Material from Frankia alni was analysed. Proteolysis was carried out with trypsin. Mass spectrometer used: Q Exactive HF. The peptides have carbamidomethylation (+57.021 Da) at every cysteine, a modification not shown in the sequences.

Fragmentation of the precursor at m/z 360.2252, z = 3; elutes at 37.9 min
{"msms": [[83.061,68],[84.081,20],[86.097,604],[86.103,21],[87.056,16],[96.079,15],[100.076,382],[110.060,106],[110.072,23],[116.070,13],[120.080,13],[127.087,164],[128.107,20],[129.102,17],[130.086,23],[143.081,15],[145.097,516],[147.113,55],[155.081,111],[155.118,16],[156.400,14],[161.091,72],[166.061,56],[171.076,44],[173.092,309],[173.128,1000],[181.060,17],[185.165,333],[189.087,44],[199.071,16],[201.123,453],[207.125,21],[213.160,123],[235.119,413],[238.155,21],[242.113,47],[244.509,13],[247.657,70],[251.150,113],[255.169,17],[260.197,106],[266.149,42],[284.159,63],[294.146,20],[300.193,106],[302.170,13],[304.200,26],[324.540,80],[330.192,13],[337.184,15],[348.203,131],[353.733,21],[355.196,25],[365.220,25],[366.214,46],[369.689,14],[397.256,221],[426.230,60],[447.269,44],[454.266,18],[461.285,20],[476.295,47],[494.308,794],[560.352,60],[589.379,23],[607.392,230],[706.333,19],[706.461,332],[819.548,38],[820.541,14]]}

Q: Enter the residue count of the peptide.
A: Length: 10 residues.

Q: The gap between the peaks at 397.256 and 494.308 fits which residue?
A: Gap 97.052: proline (P), residue mass 97.053.

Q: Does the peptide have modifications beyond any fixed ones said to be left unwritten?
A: No reportable modification.

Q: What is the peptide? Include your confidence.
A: ATSLVLPHLK (prob. 99%)

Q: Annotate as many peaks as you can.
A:
mz,ion
173.128,int. SL-CO
494.308,y4
86.097,Imm-L/I
145.097,a2
201.123,int. SL
235.119,int. PH
185.165,int. LV-CO
706.461,y6
173.092,b2
607.392,y5
397.256,y3
348.203,int. LPH
213.160,int. LV
251.150,int. HL
155.081,b2-H2O
300.193,int. SLV
260.197,y2
161.091,int. TS-CO
247.657,y4++
284.159,int. TSL-H2O
147.113,y1
242.113,b3-H2O
476.295,y4-H2O
171.076,int. TS-H2O
447.269,int. VLPH
189.087,int. TS
819.548,y7
304.200,y5++
355.196,b4-H2O
110.072,Imm-H
130.086,y1-NH3
207.125,int. PH-CO
353.733,y6++
461.285,int. LPHL
84.081,Imm-K-NH3
454.266,b5-H2O
129.102,y1-H2O
302.170,int. TSL

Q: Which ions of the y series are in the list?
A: y1, y2, y3, y4, y5, y6 and y7.

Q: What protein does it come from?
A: Glyceraldehyde-3-phosphate dehydrogenase A (gapA, Q0RH05), residues 217 to 226.

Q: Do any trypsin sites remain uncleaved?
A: None.